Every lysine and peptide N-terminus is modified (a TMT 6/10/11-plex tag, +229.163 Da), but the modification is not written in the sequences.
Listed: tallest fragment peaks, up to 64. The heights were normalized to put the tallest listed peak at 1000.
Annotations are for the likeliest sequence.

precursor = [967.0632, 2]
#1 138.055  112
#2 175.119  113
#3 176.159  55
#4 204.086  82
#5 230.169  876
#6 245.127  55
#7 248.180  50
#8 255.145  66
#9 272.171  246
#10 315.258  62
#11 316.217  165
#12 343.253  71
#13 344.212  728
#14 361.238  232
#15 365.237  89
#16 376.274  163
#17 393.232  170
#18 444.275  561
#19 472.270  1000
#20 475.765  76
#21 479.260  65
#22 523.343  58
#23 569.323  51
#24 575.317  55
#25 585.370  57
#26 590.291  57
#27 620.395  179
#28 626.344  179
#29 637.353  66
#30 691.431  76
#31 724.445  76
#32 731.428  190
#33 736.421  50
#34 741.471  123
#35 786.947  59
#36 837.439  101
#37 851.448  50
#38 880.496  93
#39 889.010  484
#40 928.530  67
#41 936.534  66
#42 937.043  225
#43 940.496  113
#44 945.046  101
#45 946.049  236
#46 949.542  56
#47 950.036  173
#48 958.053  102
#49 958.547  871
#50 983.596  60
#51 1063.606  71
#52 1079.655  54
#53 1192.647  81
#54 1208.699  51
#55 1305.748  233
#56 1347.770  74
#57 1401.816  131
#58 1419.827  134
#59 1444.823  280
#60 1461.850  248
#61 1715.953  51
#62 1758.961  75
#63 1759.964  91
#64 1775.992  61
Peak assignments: 175.119: y1 | 230.169: intact tag | 255.145: y2-NH3 | 272.171: y2 | 316.217: a1 | 344.212: b1 | 444.275: a2 | 472.270: b2 | 479.260: PGPNL internal | 523.343: y4-H2O | 569.323: b3 | 626.344: b4 | 724.445: y6-NH3 | 731.428: y13 2+ | 741.471: y6 | 786.947: y14-NH3 2+ | 837.439: b6 | 958.053: precursor-H2O 2+ | 958.547: precursor-NH3 2+ | 983.596: y8 | 1063.606: b8 | 1079.655: y9-NH3 | 1192.647: b9 | 1347.770: y12-NH3 | 1444.823: y13-NH3 | 1461.850: y13
Interpretation: NQPGPNLLETVLRPR
Est. probability: 99%
Lower-ranked matches: none close
PTMs: only the fixed ones | Formula: C82[13C]4H146N25[15N]O24 | Explained intensity: 60% | Backbone bonds with an ion: 10 of 14 | Precursor neutral mass: 1932.112 Da | Order taken from the database: P5-N6, T10-R13

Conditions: Sample source (organism): Drosophila melanogaster. Sample conditions: run type: fraction series; strain: w1118; material: thorax (skeletal muscle), male; mixed conditions: age 1 week and 8 weeks; fraction: 5. Proteolytic enzyme: trypsin. The instrument in this experiment was Orbitrap Fusion; ions were fragmented by HCD.